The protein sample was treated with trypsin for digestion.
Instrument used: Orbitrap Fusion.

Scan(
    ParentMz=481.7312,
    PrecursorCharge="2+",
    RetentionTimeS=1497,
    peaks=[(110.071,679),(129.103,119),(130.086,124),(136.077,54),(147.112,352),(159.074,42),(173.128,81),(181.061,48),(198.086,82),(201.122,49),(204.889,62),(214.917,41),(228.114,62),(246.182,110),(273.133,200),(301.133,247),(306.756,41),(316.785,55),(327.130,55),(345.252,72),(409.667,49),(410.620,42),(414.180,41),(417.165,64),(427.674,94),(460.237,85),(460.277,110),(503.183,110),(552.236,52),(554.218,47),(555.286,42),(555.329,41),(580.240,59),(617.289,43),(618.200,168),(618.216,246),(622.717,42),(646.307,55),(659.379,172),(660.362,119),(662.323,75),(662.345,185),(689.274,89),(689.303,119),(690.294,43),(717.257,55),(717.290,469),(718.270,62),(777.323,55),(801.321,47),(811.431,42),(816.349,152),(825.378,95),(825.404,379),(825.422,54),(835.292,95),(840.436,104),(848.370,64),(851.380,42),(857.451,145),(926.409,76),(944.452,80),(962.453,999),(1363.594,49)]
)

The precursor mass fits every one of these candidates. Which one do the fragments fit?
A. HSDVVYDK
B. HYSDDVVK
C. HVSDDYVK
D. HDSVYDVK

B

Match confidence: 0.99
Peak labels:
imm(H): 110.07
b6: 717.29
y7: 825.40
y1: 147.11
b2: 301.13
b5: 618.22
a2: 273.13
y6: 662.35
b7: 816.35
y1-17: 130.09
y1-18: 129.10
y2: 246.18
b4: 503.18
y4: 460.28
y3: 345.25
internal-SDDV: 417.17
imm(Y): 136.08